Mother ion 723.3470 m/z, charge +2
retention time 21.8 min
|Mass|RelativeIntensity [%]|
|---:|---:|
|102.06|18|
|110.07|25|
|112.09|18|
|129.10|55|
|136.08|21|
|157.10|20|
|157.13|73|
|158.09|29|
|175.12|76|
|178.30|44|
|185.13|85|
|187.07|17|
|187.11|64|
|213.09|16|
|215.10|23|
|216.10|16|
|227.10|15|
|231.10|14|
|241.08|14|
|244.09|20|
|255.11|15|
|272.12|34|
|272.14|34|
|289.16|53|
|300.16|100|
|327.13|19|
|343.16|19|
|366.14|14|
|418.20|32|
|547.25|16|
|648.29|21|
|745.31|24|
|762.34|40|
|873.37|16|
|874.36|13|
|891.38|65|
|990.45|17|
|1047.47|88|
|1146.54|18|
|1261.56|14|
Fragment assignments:
y1+ +R 175.12
y2+ +N 289.16
y3+ +E 418.20
y4+ +E 547.25
y5+ +T 648.29
y6+ +N 762.34
y7+ +E 891.38
y8+ +V 990.45
y9+ +G 1047.47
y10+ +V 1146.54
y11+ +D 1261.56
b2+ +LA 185.13
b3+ +D 300.16
y1-NH3+ 158.09
y2-NH3+ 272.14
y6-NH3+ 745.31
y7-H2O+ 873.37
y7-NH3+ 874.36
a2+ 157.13
internal-VG-CO 129.10
internal-VG 157.10
internal-AD 187.07
internal-DV-CO 187.11
internal-TE-H2O 213.09
internal-DV 215.10
internal-NT 216.10
internal-TE 231.10
internal-EN 244.09
internal-DVG 272.12
internal-VEN 343.16
imm E 102.06
imm R-NH3 112.09
Best match: LADVGVENTEENR
ID confidence: almost certain
Elemental formula: C58H96N18O25
Theoretical neutral mass: 1444.6794 Da
Precursor error: +0.0 ppm
Bonds covered: 11 of 12
Protein match: Fructose-bisphosphate aldolase (O3P69_001660, A0AAW0UZ95)
Location: 44-56
Organism: Scylla paramamosain
Measured neutral mass: 1444.679 Da
Residues whose order the peaks leave open: L1-A2

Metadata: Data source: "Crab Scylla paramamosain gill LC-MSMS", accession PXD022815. The sample comes from Scylla paramamosain. Protein digestion was performed with trypsin. Instrument: Orbitrap Fusion Lumos; fragmentation: HCD.